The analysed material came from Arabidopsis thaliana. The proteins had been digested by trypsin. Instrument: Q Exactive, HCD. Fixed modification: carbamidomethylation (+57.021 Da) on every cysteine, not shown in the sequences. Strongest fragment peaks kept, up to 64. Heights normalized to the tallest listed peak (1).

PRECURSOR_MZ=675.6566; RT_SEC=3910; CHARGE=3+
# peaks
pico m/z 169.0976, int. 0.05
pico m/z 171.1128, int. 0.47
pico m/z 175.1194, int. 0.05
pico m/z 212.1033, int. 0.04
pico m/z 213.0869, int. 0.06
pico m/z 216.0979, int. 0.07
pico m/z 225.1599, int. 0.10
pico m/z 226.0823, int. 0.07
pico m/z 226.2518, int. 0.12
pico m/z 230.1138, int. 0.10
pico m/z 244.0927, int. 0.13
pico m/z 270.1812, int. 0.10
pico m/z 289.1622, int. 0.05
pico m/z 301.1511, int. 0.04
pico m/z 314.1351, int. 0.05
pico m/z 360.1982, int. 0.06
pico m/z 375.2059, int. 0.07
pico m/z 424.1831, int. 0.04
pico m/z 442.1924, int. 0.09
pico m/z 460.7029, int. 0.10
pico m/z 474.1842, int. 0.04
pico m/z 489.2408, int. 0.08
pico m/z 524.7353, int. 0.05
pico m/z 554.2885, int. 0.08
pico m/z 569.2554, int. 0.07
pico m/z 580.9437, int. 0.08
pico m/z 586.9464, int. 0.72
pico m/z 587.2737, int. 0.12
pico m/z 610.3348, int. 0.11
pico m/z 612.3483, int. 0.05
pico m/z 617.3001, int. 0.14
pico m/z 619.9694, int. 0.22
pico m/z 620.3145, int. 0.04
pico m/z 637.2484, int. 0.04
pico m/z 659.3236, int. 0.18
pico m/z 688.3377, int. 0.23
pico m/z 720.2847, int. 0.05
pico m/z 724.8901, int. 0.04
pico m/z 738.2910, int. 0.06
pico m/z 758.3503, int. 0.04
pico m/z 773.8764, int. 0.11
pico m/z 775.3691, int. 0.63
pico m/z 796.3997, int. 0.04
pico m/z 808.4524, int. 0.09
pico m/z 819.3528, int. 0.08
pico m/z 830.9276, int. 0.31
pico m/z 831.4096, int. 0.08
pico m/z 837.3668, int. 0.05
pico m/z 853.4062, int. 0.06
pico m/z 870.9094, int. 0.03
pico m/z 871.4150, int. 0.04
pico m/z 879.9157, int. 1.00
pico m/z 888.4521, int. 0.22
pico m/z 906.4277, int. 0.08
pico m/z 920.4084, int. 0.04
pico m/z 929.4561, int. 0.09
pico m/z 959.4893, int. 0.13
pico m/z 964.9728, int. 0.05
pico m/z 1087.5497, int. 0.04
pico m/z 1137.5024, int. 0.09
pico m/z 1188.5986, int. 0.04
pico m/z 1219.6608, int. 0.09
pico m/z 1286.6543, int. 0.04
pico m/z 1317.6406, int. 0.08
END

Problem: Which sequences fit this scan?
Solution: NETEYTVTQAISAQEANR
Posterior probability: 0.99

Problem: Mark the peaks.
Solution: 175.1194 y1; 289.1622 y2; 360.1982 y3; 489.2408 y4; 617.3001 y5; 688.3377 y6; 775.3691 y7; 888.4521 y8; 959.4893 y9; 1087.5497 y10; 1188.5986 y11; 244.0927 b2; 474.1842 b4; 637.2484 b5; 738.2910 b6; 837.3668 b7; 1137.5024 b10; 758.3503 y7-NH3; 226.0823 b2-H2O; 720.2847 b6-H2O; 819.3528 b7-H2O; 920.4084 b8-H2O; 216.0979 a2; 301.1511 int. TQA

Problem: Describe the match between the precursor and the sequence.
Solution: By calculation the m/z is 675.6555, which means an error of +1.6 ppm.

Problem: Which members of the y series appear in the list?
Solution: y1, y2, y3, y4, y5, y6, y7, y8, y9, y10 and y11.

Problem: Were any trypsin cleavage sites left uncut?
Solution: Zero missed sites.

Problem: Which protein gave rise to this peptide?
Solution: Protein ROOT HAIR DEFECTIVE 3 (RHD3, P93042), residues 654 to 671; number of other genes with the same peptide: 2.